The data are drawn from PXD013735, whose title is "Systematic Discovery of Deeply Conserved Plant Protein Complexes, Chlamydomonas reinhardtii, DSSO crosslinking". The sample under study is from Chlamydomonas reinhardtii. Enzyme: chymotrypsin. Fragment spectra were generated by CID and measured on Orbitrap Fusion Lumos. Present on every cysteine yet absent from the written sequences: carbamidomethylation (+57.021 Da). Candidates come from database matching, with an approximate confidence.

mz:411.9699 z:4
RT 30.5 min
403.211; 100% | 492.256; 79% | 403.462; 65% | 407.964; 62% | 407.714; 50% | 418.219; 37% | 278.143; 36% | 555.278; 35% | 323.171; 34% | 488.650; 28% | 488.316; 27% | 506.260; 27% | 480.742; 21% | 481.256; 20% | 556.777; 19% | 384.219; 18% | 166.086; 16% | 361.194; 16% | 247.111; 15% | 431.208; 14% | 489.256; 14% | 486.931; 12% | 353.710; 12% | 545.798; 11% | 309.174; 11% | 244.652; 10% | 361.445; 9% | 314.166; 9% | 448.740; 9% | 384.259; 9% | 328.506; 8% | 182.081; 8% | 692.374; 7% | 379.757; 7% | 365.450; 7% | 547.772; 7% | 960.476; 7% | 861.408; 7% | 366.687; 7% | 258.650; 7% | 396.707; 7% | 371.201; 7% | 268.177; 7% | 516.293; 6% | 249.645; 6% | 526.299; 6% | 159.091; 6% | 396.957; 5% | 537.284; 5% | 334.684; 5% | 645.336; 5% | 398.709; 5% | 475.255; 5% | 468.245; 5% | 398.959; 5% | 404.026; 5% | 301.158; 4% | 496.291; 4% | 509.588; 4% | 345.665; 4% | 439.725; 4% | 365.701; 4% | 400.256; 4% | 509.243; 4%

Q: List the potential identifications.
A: KRFTESEVIHGRW (almost certain)

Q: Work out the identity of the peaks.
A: 492.256 y8++ | 407.964 precursor-NH3++++ 13C | 407.714 precursor-NH3++++ | 418.219 y3 | 278.143 y4++ | 555.278 y4 | 323.171 b5-NH3++ | 506.260 y12+++ | 480.742 b8-NH3++ | 556.777 y9++ | 384.219 y6++ | 361.194 y2 | 431.208 b7-NH3++ | 489.256 b8++ | 545.798 b9++ | 448.740 y7++ | 328.506 y8+++ | 547.772 y9-H2O++ | 960.476 b8-NH3 | 861.408 b7-NH3 | 366.687 b6-NH3++ | 258.650 b4-NH3++ | 268.177 b2-NH3 | 516.293 b4-NH3 | 159.091 immonium W | 537.284 b9-NH3++ | 334.684 y5++ | 645.336 b5-NH3 | 439.725 b7++

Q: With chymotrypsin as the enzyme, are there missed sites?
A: Yes, 1; the enzyme did not cut after F3.

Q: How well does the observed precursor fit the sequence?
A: From the calculated m/z, 411.9706, an error of -1.7 ppm follows.